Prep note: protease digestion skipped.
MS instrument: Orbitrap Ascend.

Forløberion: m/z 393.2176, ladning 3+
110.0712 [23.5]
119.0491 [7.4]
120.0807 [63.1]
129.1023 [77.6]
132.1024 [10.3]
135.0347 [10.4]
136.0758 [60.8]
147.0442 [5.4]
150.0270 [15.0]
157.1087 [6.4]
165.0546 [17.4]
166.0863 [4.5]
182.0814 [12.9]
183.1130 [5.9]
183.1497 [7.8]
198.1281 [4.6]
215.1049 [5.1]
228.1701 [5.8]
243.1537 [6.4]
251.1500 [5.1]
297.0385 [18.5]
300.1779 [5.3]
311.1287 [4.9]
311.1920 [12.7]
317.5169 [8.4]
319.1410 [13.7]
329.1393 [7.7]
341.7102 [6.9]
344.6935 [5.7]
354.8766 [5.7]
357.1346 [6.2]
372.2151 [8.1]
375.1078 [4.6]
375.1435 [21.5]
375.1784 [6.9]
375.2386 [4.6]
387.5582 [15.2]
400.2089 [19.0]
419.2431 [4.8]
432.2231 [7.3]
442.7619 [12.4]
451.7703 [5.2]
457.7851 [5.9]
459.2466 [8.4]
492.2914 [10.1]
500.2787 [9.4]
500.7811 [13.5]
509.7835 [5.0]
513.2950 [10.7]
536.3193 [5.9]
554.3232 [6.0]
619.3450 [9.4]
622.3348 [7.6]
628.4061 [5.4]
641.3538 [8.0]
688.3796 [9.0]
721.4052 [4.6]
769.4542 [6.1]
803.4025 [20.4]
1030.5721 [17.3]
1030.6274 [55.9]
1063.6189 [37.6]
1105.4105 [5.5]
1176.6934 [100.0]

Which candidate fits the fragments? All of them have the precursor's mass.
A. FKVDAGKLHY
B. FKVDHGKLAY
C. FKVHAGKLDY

It's A: FKVDAGKLHY. Totals of matched b and y ions: 8 for A, 6 for B and 4 for C.

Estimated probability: 0.99
Explained peaks:
y1: 182.0814
y2: 319.1410
y3: 432.2231
y6: 688.3796
y6^2: 344.6935
y7: 803.4025
y9: 1030.5721
b3: 375.2386
imm H: 110.0712
imm F: 120.0807
imm Y: 136.0758